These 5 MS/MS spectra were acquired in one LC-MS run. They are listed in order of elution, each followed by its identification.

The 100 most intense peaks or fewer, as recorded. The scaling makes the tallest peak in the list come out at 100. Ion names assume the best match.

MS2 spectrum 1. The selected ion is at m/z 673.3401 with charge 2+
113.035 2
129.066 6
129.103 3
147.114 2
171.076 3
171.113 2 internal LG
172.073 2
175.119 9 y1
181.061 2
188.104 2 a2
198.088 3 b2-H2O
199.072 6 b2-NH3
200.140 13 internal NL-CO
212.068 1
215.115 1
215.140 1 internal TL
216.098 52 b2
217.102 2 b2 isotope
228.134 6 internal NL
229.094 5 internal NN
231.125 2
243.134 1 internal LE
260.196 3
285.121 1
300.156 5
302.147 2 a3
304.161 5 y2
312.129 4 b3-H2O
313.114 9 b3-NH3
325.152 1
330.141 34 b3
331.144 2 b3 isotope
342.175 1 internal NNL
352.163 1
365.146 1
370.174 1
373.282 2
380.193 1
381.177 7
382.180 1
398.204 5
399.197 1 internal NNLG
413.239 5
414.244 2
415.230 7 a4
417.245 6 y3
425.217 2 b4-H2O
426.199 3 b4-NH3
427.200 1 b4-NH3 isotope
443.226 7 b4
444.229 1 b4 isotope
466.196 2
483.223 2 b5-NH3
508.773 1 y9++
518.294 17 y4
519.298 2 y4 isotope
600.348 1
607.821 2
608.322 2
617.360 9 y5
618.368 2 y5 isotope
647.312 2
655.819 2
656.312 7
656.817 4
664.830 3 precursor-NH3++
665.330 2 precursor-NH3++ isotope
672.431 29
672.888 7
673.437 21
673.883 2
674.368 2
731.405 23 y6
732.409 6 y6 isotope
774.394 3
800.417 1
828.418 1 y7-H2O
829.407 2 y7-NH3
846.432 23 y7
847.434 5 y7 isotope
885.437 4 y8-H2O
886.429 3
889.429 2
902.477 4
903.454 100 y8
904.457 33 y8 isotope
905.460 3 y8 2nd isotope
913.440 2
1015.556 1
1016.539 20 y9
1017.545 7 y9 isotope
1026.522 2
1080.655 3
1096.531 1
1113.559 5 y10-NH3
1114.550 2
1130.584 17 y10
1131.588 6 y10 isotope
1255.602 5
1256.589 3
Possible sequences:
#1 TNNLGN(deam)NVTLER [0.98]
Modified residues: deamidation on N6
Monoisotopic mass: 1344.6634 Da
Bonds covered: 10 of 11
Precursor neutral mass: 1344.666 Da
Stretches of unproven order: T1-N2

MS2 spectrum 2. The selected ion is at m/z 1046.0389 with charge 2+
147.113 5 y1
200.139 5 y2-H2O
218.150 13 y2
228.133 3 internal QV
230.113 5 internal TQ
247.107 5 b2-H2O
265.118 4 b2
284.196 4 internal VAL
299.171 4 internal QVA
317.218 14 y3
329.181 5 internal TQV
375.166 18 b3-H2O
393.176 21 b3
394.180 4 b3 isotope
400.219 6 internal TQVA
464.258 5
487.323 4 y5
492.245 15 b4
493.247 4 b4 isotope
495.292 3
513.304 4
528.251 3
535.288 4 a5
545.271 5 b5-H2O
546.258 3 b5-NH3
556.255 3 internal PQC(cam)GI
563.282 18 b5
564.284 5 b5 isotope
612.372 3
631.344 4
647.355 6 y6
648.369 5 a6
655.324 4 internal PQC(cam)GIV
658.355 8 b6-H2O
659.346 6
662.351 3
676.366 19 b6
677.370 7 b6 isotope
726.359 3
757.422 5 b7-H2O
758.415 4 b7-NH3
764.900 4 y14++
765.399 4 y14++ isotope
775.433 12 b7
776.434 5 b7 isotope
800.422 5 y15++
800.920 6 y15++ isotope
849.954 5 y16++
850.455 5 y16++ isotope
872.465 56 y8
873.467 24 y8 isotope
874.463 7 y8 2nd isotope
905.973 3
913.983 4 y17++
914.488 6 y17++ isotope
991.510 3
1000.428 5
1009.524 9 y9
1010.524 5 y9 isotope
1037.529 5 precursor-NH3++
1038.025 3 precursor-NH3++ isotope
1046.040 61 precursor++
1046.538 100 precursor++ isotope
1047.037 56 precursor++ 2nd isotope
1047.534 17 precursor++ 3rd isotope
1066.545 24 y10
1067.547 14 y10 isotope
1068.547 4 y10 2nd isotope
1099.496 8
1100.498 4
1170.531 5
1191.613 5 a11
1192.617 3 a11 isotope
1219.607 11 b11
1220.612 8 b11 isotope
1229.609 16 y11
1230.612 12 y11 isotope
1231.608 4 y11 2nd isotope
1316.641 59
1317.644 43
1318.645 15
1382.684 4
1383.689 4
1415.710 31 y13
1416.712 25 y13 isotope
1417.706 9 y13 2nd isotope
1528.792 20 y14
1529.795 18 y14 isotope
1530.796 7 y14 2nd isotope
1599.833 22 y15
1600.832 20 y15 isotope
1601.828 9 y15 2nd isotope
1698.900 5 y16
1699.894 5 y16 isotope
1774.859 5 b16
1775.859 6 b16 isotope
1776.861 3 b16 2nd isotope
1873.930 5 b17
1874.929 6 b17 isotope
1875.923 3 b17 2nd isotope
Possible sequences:
#1 YTQVALVSYGHPQC(cam)GIVAK [0.99]
Modified residues: carbamidomethylation on C14
Monoisotopic mass: 2090.0619 Da
Bonds covered: 15 of 18
Precursor neutral mass: 2090.063 Da
Stretches of unproven order: Y1-T2, P12-Q13, G15-I16

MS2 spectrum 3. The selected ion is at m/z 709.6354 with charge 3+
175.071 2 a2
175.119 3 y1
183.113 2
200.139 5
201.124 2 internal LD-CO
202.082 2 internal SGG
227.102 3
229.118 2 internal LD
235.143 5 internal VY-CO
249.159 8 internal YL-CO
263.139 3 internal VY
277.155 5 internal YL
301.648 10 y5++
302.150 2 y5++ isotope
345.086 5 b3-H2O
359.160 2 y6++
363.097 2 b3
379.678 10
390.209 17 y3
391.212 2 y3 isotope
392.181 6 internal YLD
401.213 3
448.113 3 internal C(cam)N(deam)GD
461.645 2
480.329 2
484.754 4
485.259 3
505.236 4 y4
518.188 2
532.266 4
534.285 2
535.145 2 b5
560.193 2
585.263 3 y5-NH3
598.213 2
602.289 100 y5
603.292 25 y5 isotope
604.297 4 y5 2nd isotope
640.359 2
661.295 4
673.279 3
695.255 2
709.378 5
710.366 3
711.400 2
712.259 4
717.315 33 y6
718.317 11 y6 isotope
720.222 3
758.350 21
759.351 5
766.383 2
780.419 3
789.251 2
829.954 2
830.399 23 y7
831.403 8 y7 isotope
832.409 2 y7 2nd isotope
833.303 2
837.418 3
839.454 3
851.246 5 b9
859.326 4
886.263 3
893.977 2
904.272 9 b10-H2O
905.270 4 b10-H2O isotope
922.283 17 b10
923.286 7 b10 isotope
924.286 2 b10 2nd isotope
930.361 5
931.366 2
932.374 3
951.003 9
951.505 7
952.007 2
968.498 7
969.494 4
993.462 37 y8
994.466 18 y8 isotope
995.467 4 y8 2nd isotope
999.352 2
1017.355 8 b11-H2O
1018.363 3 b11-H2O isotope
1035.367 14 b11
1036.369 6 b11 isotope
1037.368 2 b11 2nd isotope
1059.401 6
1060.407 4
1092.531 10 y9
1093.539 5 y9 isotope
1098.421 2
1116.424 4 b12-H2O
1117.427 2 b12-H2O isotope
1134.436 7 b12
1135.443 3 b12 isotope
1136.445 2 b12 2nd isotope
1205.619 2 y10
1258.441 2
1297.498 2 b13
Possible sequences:
#1 DSC(cam)N(deam)GDSGGALVYLDPDTNR [0.95]
Modified residues: carbamidomethylation on C3 and deamidation on N4
Monoisotopic mass: 2125.8858 Da
Bonds covered: 12 of 19
Precursor neutral mass: 2125.884 Da
Stretches of unproven order: D1-C3, N4-G5, D6-G9, T18-N19

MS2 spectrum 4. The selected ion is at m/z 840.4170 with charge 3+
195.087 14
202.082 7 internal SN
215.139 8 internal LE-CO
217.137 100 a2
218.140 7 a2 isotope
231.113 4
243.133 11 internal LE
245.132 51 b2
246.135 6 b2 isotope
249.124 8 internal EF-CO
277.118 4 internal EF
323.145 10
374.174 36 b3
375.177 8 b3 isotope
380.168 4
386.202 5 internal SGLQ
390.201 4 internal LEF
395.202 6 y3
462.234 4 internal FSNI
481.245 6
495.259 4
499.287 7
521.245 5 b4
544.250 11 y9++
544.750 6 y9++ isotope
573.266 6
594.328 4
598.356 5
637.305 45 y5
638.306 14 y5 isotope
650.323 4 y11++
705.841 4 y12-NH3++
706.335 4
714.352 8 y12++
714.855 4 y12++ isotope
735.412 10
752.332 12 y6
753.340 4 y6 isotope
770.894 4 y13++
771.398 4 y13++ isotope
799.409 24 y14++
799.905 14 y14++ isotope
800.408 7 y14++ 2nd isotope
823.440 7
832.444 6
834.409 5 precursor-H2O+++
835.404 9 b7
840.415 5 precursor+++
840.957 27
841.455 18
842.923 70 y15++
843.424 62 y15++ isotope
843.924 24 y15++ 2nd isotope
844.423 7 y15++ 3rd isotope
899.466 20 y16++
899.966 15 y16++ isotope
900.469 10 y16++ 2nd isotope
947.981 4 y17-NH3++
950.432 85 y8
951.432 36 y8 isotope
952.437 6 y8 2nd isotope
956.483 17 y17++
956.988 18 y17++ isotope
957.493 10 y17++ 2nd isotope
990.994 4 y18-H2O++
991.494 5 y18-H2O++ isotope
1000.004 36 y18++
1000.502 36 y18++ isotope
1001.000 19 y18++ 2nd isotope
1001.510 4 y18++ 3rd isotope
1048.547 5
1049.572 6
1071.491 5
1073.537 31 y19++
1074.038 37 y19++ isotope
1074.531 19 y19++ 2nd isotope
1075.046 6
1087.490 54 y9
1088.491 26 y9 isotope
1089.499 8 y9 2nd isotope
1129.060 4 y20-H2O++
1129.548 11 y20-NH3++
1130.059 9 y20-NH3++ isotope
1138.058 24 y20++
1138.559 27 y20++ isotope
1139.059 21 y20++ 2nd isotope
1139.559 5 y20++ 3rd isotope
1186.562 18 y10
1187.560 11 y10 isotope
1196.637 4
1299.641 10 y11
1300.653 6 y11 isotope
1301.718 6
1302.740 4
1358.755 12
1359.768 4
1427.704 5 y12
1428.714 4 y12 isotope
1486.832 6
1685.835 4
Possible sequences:
#1 MLEFSNISGLQLVHPTN(deam)QNYGR [0.99]
Modified residues: deamidation on N17
Monoisotopic mass: 2518.2275 Da
Bonds covered: 16 of 21
Precursor neutral mass: 2518.229 Da
Stretches of unproven order: M1-L2, P15-T16, Q18-N19, Y20-R22

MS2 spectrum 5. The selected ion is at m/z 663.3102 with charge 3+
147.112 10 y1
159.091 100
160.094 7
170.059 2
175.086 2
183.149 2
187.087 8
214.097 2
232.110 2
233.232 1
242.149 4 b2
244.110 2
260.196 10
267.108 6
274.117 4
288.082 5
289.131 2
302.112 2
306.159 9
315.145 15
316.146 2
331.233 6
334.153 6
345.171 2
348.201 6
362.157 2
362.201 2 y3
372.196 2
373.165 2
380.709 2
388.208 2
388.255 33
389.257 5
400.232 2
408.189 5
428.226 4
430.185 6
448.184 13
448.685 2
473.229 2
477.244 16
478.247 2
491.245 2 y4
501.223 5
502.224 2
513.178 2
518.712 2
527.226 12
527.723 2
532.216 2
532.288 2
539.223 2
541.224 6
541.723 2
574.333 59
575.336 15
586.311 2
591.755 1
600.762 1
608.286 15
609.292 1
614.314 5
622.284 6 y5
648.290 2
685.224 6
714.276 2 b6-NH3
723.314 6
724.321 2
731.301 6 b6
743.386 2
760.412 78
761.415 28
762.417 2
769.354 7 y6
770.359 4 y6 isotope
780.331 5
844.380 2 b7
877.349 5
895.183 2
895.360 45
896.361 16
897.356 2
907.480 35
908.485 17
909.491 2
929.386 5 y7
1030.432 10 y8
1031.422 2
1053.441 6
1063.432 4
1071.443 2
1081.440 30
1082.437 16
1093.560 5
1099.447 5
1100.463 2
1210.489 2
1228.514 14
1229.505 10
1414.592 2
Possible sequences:
#1 IQNEMDIITC(cam)FMENTK at M+1 [0.90]
Modified residues: carbamidomethylation on C10
Monoisotopic mass: 1985.8897 Da
Bonds covered: 10 of 15
Precursor neutral mass: 1986.909 Da (M+1 peak)
Stretches of unproven order: I1-Q2, N3-D6, N14-T15
Likely also present: PLHEMNGDWFWWGALK (3+), giving 260.196 = y2; 331.233 = y3; 348.201 = b3; 388.255 = y4; 477.244 = b4; 574.333 = y5; 608.286 = b5; 760.412 = y6; 907.480 = y7; 1093.560 = y8

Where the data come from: organism=Nezara viridula. Salivary glands from four mature females dissected, crushed and sonicated in extraction buffer; reduced, alkylated, cleaned up with a 2D Clean-Up Kit, digested in solution with trypsin; LC-MS/MS on Q Exactive Plus, positive ion mode. Recorded for this sample: material: salivary glands; sex and stage: mature female; extract: soluble protein extract, trypsin digest. The peptides result from digestion with trypsin. Recorded on Q Exactive Plus.